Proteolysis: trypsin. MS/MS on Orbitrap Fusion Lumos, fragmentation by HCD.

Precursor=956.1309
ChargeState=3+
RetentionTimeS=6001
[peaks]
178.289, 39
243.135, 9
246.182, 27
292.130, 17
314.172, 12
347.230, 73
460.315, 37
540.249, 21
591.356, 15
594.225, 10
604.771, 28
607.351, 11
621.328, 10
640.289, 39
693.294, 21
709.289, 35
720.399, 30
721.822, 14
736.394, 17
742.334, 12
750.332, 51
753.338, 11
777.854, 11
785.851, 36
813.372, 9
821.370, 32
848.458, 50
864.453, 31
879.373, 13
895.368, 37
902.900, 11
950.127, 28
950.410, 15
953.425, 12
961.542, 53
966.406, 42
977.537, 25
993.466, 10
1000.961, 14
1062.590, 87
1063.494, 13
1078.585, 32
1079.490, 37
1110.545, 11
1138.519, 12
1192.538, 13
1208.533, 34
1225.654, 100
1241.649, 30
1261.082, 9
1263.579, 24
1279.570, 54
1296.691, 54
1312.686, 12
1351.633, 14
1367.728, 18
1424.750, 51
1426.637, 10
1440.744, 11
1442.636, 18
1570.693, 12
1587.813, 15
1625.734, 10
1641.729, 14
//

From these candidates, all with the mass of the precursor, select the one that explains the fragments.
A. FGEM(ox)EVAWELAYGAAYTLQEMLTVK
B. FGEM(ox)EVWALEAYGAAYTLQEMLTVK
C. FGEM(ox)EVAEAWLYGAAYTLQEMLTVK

Selected: B, FGEM(ox)EVWALEAYGAAYTLQEMLTVK.

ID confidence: 98%
Assigned peaks: {"246.18": "y2+", "347.23": "y3+", "460.32": "y4+", "591.36": "y5+", "720.40": "y6+", "848.46": "y7+", "961.54": "y8+", "1062.59": "y9+", "1225.65": "y10+", "1296.69": "y11+", "1367.73": "y12+", "1424.75": "y13+", "1587.81": "y14+", "709.29": "b6+", "895.37": "b7+", "966.41": "b8+", "1079.49": "b9+", "1208.53": "b10+", "1279.57": "b11+", "1442.64": "b12+", "1570.69": "b14+", "1641.73": "b15+", "1351.63": "y24-NH3++", "950.13": "precursor-H2O+++", "243.14": "internal LE", "292.13": "internal AYG", "314.17": "internal ALE"}